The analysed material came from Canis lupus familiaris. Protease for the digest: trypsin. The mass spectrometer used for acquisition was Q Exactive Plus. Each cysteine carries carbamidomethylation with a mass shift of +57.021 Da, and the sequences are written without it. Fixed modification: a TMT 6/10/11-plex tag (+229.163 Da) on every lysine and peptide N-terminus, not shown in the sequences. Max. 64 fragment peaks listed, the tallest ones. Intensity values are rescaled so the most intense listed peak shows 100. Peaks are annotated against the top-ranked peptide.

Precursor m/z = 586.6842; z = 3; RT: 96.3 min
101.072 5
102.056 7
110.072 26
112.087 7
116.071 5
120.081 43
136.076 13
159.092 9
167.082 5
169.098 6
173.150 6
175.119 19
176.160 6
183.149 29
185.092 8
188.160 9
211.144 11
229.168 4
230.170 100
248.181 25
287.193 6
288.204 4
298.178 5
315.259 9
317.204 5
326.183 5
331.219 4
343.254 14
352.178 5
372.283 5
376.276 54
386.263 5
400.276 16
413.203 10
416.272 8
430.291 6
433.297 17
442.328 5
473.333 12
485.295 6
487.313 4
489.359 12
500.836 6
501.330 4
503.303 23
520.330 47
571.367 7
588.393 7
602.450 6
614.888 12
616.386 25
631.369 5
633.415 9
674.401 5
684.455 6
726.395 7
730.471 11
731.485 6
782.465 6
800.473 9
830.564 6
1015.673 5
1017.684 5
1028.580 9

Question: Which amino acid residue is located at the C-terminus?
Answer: Lysine, K.

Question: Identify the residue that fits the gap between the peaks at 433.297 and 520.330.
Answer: Difference 87.033, in line with serine (S) (residue mass 87.032).

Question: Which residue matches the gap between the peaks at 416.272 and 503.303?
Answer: It works out to 87.031, which fits serine (S) (residue mass 87.032).

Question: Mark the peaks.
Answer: intact tag = 230.170, internal SLP = 298.178, b1 = 317.204, y1 = 376.276, internal PSLD = 413.203, b2 = 416.272, y2 = 433.297, b3-H2O = 485.295, b3 = 503.303, y3 = 520.330, a4 = 588.393, b4 = 616.386, y4 = 633.415, y5 = 730.471, b6-H2O = 782.465, b6 = 800.473, b8 = 1028.580

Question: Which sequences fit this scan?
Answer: SVSLPSLDPISGK
Assignment confidence: 0.99

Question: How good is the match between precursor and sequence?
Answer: The calculated m/z is 586.6853, so the error is -1.9 ppm.

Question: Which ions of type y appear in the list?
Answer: y1, y2, y3, y4 and y5.

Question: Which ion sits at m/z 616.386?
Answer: The peak at m/z 616.386 is the ion b4, which here means the first 4 residues (SVSL), charge 1+.

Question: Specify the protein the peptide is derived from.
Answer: Apolipoprotein B (APOB, A0A8I3S4D1), residues 637 to 649; the same sequence is also encoded elsewhere (other genes: 1).